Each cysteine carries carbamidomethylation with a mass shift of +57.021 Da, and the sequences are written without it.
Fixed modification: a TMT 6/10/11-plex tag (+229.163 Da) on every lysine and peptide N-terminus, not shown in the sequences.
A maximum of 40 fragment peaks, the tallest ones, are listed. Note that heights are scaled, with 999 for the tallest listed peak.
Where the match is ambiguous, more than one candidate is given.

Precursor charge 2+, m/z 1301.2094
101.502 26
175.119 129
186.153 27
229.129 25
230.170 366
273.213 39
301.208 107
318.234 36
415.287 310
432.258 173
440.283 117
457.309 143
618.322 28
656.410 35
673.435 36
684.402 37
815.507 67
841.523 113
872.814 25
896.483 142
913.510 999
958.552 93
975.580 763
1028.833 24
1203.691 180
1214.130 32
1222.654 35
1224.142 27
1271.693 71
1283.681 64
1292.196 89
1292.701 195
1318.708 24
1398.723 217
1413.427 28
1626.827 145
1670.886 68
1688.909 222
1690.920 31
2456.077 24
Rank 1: ARPFPDGLAEDIDKGEVSAR
Confidence: high
Modifications: only the fixed ones; Chemical formula: C108[13C]8H187N29[15N]2O36; Calculated mass: 2600.3964 Da; Precursor error: +3.0 ppm; Protein's organism: Mus musculus; Residues the ladder does not order: P3-D6, G7-E10, I12-D13, G15-E16, V17-A19
Annotation:
mz,ion
175.119,y1
432.258,y4
618.322,y6
975.580,y7
1203.691,y9
1318.708,y10
1688.909,y14
301.208,b1
457.309,b2
913.510,b6
1398.723,b11
1626.827,b13
229.129,y2-17
958.552,y7-17
1670.886,y14-18
440.283,b2-17
684.402,b4-17
896.483,b6-17
273.213,a1
1292.196,precursor-18^2
1292.701,precursor-17^2
415.287,internal KG
230.170,intact tag

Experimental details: Sample from Mus musculus. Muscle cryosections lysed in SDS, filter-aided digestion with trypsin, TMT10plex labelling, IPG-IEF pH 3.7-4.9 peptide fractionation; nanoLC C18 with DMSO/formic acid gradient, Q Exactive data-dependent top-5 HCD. Conditions of this sample: strain: C57BL/6 background; material: tibialis anterior muscle; health: mixed: healthy and Duchenne muscular dystrophy models; time: 16 weeks of age; multiplexed genotypes: wild type, mdx, mdx52 (3 mice each); fraction: IEF fraction 47. Proteolysis was carried out with trypsin. Instrument used: Q Exactive. Fragmentation used: HCD.